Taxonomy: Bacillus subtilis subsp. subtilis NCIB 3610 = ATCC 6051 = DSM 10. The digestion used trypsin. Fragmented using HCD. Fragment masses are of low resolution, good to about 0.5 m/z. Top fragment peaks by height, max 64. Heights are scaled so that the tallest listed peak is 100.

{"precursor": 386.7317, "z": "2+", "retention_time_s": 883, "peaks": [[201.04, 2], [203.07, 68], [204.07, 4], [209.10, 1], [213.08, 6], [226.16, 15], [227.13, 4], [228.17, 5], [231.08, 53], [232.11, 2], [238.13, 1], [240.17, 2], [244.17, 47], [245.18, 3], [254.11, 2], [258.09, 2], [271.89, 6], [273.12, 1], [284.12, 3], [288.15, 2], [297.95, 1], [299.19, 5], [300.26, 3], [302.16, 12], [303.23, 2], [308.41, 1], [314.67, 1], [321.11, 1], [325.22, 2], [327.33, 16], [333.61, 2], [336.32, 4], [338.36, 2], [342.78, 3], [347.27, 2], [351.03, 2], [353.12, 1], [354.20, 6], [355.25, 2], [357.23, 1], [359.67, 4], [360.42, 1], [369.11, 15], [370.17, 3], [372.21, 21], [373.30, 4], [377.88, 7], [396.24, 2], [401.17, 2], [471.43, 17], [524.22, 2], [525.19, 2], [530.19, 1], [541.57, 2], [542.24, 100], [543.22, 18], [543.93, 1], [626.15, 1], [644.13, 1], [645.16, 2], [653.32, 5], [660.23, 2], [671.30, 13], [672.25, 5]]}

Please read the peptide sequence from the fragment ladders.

Precursor (2+) at m/z 386.7317: neutral mass 771.449 Da.

Reading from the C-terminal end, the y series starts at water plus a proton (19.018):
y2 244.17: +225.15 = a gap (could be K/Q + P, in either order)
y3 372.21: +128.04 = K/Q
y4 471.43: +99.22 = V
y5 542.24: +70.81 = A
y6 671.30: +129.06 = E
From the last y ion up to MH+: 101.16 = T

b ladder (N-terminus first), start = proton (1.007):
b2 231.08: +230.07 = a gap (could be D + D, or E + T, or M + V, in either order)
b3 302.16: +71.08 = A

Reading, N- to C-terminus: TEAV(K/Q)<225.15> (unresolved stretches are given as masses).

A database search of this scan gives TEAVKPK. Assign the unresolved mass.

Gap 225.15 -> PK (225.148)
Calculated mass 771.449 Da; observed 771.449 Da.

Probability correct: 99%
Peak labels:
y5 542.24
a2 203.07
b2 231.08
y2 244.17
y3 372.21
y5 M+1 543.22
y4 471.43
y6-H2O^2 327.33
y2-H2O 226.16
y6 671.30
b3 302.16
y3-H2O 354.20
b2-H2O 213.08
y6-H2O 653.32
y6 M+1 672.25
y3 M+1 373.30
b3-H2O 284.12